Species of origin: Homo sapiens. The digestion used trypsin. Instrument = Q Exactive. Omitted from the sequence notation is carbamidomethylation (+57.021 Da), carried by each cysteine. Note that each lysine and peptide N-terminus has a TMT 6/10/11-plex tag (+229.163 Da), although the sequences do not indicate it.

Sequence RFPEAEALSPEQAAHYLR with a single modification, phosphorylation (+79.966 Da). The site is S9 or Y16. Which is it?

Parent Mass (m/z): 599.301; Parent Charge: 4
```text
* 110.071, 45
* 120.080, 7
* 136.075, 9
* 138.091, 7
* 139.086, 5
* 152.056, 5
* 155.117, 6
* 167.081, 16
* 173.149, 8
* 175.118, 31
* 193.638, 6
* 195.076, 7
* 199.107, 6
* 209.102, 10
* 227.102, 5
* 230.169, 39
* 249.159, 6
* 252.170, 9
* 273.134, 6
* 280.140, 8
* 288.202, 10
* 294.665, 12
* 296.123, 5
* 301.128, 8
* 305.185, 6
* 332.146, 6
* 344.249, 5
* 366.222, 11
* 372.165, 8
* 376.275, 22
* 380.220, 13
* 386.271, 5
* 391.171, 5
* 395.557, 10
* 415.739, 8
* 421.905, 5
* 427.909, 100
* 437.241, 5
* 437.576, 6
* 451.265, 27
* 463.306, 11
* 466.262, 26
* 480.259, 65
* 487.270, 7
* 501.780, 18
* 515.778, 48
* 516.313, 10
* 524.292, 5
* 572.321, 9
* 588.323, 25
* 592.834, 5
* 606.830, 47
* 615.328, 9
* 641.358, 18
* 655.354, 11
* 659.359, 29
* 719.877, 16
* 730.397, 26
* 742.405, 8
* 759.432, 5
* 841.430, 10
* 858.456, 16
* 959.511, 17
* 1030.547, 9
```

The site is S9, that is, RFPEAEALS(ph)PEQAAHYLR. The site that agrees with y3 at 451.265, y5 at 659.359 and y6 at 730.397 is S9 and not Y16.

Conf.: almost certain
Fragment ions:
110.071: immonium H
120.080: immonium F
136.075: immonium Y
175.118: y1
193.638: b1^2+
199.107: internal-PE-CO
209.102: internal-AH
227.102: internal-PE
230.169: intact tag
273.134: internal-HY-CO
280.140: internal-AAH
288.202: y2
294.665: y4^2+
301.128: internal-HY
372.165: internal-AHY
380.220: b4^2+
386.271: b1
415.739: b5^2+
451.265: y3
480.259: b6^2+
515.778: b7^2+
516.313: b2-NH3
572.321: b8^2+
588.323: y4
606.830: b9-H3PO4^2+
655.354: b10-H3PO4^2+
659.359: y5
719.877: b11-H3PO4^2+
730.397: y6
742.405: b4-NH3
759.432: b4
841.430: y7-NH3
858.456: y7
959.511: b6
1030.547: b7